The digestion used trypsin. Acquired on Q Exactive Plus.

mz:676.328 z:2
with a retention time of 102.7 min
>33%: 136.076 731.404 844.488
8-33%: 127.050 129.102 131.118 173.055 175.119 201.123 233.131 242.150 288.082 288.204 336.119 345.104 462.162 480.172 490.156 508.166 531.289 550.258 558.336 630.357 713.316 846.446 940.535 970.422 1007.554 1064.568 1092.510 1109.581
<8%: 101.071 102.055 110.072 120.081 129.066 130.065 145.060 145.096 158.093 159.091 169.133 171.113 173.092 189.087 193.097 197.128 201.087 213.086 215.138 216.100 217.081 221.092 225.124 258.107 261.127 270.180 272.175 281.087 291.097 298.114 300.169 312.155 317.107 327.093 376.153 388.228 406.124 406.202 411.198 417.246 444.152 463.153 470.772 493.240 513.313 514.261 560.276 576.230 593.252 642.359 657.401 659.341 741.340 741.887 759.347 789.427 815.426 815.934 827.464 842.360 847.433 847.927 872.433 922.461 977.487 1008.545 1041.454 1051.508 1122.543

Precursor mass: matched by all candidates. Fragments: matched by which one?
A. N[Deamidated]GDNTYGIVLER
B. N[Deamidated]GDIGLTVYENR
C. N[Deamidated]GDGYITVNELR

The peptide is N[Deamidated]GDGYITVNELR (C). Match counts for b and y ions: 5 for A, 4 for B and 13 for C.

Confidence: 99%
Peak assignments:
175.119 y1
288.204 y2
417.246 y3
531.289 y4
630.357 y5
731.404 y6
844.488 y7
1007.554 y8
1064.568 y9
173.055 b2
288.082 b3
345.104 b4
508.166 b5
158.093 y1-NH3
514.261 y4-NH3
827.464 y7-NH3
327.093 b4-H2O
490.156 b5-H2O
145.060 a2
317.107 a4
480.172 a5
193.097 internal GY-CO
197.128 internal IT-H2O
201.123 internal TV
215.138 internal IT
221.092 internal GY
336.119 internal DGY
102.055 immonium E
136.076 immonium Y